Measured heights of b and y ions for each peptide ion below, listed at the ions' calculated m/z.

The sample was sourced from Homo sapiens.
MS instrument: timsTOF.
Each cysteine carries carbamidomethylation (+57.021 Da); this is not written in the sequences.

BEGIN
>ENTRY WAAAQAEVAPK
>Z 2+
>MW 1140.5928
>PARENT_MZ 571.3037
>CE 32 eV
258.124;17 "b2",
543.314;29 "y5",
728.336;100 "b7",
742.409;34 "y7",
813.446;87 "y8",
884.484;56 "y9",
955.521;60 "y10"
END

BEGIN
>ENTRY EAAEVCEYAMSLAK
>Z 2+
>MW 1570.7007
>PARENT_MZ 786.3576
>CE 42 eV
272.124;50 "b3",
401.167;7 "b4",
418.266;100 "y4",
549.307;55 "y5",
620.344;43 "y6",
783.407;15 "y7",
912.450;22 "y8",
1072.480;64 "y9",
1171.549;32 "y10",
1300.591;39 "y11"
END

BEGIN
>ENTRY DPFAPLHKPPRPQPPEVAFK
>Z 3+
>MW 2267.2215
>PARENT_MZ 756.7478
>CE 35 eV
213.087;66 "b2",
294.181;100 "y2",
365.218;46 "y3",
431.193;91 "b4",
814.457;66 "y14(2+)",
870.999;71 "y15(2+)",
919.525;51 "y16(2+)",
955.044;68 "y17(2+)"
END

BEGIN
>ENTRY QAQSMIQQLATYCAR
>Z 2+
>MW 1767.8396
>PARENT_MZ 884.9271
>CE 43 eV
246.156;38 "y2",
406.187;55 "y3",
569.250;52 "y4",
659.318;95 "b6",
670.298;28 "y5",
741.335;100 "y6",
787.377;32 "b7",
854.419;51 "y7",
915.435;60 "b8",
982.477;32 "y8",
1099.556;22 "b10",
1110.536;62 "y9",
1223.620;83 "y10",
1354.661;10 "y11"
END

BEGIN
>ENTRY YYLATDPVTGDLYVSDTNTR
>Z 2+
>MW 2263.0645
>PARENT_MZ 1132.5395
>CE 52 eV
327.134;100 "b2",
440.218;73 "b3",
693.316;59 "y6",
727.330;52 "b6",
792.385;55 "y7",
1240.580;35 "y11"
END

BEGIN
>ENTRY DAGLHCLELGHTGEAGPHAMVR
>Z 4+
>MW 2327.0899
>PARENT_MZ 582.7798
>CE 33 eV
187.071;32 "b2",
244.093;20 "b3",
274.187;26 "y2",
307.166;60 "y5(2+)",
357.177;71 "b4",
384.203;70 "y7(2+)",
405.228;46 "y3",
419.721;27 "y8(2+)",
448.700;50 "b8(2+)",
476.265;71 "y4",
484.243;66 "y9(2+)",
494.236;81 "b5",
512.753;95 "y10(2+)",
563.277;69 "y11(2+)",
602.282;68 "b11(2+)",
613.324;48 "y5",
631.807;58 "y12(2+)",
652.806;43 "b12(2+)",
654.266;10 "b6",
660.317;52 "y13(2+)",
681.317;60 "b13(2+)",
710.377;81 "y6",
716.859;34 "y14(2+)",
745.838;59 "b14(2+)",
767.350;42 "b7",
767.398;61 "y7",
781.357;24 "b15(2+)",
781.381;12 "y15(2+)",
809.868;100 "b16(2+)",
837.923;31 "y16(2+)",
838.435;45 "y8",
858.394;43 "b17(2+)",
896.393;50 "b8",
917.938;9 "y17(2+)",
967.478;16 "y9",
1009.477;47 "b9",
1024.499;51 "y10",
1066.499;57 "b10",
1125.547;50 "y11"
END

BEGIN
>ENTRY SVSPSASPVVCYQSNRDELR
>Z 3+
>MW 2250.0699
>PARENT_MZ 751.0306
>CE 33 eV
417.246;55 "y3",
616.294;65 "b7",
769.873;65 "y12(2+)",
812.415;60 "b9",
818.399;60 "y13(2+)",
861.915;76 "y14(2+)",
897.434;42 "y15(2+)",
940.950;57 "y16(2+)",
989.476;100 "y17(2+)",
1032.992;27 "y18(2+)"
END